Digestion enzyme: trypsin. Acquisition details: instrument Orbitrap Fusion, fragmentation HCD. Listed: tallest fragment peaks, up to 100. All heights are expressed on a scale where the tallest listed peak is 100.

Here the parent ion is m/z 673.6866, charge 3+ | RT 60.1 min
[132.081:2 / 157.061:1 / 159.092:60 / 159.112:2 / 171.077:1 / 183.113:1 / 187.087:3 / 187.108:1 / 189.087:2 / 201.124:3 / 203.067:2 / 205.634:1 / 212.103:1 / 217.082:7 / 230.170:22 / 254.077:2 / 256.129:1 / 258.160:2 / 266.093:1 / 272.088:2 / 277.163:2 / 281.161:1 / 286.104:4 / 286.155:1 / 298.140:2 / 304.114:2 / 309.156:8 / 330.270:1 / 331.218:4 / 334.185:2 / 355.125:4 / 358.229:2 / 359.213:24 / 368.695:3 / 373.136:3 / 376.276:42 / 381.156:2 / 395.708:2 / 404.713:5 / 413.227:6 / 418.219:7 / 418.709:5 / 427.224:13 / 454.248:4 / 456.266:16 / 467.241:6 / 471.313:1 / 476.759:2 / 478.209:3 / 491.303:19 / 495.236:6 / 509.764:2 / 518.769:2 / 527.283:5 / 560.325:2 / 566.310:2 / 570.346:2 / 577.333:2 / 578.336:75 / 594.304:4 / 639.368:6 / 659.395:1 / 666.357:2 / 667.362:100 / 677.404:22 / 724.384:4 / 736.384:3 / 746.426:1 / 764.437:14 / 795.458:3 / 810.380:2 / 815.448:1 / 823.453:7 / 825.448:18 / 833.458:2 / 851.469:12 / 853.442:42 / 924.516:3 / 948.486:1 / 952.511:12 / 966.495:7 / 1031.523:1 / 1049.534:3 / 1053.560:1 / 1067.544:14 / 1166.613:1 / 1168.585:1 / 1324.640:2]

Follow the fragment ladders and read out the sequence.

Precursor m/z = 673.6866, charge = 3+, neutral mass = 2018.038 Da.

y series (read from the C-terminus; start 19.018, water plus a proton):
y1 376.276: +357.258 = K(+229.16)
y2 491.303: +115.027 = D
y3 578.336: +87.033 = S
y4 677.404: +99.068 = V
y5 764.437: +87.033 = S
y6 851.469: +87.032 = S
y7 966.495: +115.026 = D
y8 1067.544: +101.049 = T
y9 1166.613: +99.069 = V
Last y -> MH+ (whole peptide): 852.43 = residues not identified by this step

b series from the N-terminal end, starting value H+ (1.007):
b1 359.213: +358.206 = E with the terminal +229.16
b2 456.266: +97.053 = P
b4 667.362: +211.096 = a gap that fits N + P (order open)
b5 853.442: +186.080 = W
b6 952.511: +99.069 = V
b7 1053.560: +101.049 = T
b8 1168.585: +115.025 = D

That gives [TMT6plex]-EP[gap 211.096]WVTDSSVSDK[TMT6plex]; these steps do not settle the rest.

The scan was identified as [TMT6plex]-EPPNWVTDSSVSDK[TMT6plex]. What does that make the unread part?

211.096 = PN (calculated 211.096)
Peptide mass: 2018.036 Da (calculated).

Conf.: very strong, 99%
Peak labels:
  159.092 W immonium
  159.112 SV-CO internal
  183.113 VT-H2O internal
  187.108 SV internal
  189.087 TD-CO internal
  201.124 VT internal
  203.067 DS internal
  212.103 PN internal
  217.082 TD internal
  230.170 cleaved tag
  258.160 WV-CO internal
  281.161 y3-NH3²⁺
  286.104 TDS-H2O internal
  286.155 WV internal
  304.114 TDS internal
  309.156 PPN internal
  331.218 a1
  359.213 b1
  376.276 y1
  456.266 b2
  491.303 y2
  495.236 PPNW internal
  560.325 y3-H2O
  578.336 y3
  594.304 PPNWV internal
  639.368 a4
  659.395 y4-H2O
  667.362 b4
  677.404 y4
  746.426 y5-H2O
  764.437 y5
  825.448 a5
  833.458 y6-H2O
  851.469 y6
  853.442 b5
  924.516 a6
  948.486 y7-H2O
  952.511 b6
  966.495 y7
  1049.534 y8-H2O
  1053.560 b7
  1067.544 y8
  1166.613 y9
  1168.585 b8
  1324.640 b10-H2O